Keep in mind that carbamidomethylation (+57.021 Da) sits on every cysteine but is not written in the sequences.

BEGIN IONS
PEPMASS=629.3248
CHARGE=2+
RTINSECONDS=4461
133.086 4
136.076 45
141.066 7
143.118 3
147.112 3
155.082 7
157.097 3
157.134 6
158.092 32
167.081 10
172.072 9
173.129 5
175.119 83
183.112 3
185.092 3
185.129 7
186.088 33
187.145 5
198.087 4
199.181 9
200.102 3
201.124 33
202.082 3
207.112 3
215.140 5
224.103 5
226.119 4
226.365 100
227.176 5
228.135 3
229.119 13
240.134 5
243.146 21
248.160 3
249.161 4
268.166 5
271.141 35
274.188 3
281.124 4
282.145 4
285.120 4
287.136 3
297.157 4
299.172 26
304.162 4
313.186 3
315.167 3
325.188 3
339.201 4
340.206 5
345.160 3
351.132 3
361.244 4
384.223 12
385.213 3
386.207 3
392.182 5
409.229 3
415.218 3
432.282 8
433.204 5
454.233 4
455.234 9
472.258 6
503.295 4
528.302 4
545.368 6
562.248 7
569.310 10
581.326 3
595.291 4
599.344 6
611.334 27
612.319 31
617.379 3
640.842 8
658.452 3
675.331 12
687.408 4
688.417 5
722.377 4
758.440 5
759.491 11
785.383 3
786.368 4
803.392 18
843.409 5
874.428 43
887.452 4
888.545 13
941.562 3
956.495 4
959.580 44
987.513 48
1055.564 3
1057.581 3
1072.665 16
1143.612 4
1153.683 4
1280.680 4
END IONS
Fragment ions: 175.119 y1 +R; 304.162 y2 +E; 433.204 y3 +E; 562.248 y4 +E; 675.331 y5 +L; 803.392 y6 +Q; 874.428 y7 +A; 987.513 y8 +L; 1143.612 y10 +GV; 172.072 b2 +(carb)-AG; 271.141 b3 +V; 384.223 b4 +L; 158.092 y1-NH3; 287.136 y2-NH3; 785.383 y6-H2O; 786.368 y6-NH3; 243.146 a3; 313.186 internal-LAQ
Possible sequences:
- (carb)-AGVLAQLEEER (confidence 85%)
- something unlisted (confidence 15%)
Modified residues: carbamylation on the N-terminus
Molecular formula: C52H88N16O20
Precursor mass error: -0.8 ppm
Explained intensity: 33%
Taxon: Homo sapiens
Precursor neutral mass: 1256.635 Da
Order not shown by the fragments: none

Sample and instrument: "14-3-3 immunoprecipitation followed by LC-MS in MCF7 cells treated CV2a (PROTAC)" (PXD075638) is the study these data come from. Sample species: Homo sapiens. Sample details: strain: MCF7; material: cells; extract: pan-14-3-3 immunoprecipitation. The peptides result from digestion with trypsin. Acquisition: HCD on Orbitrap Exploris 480.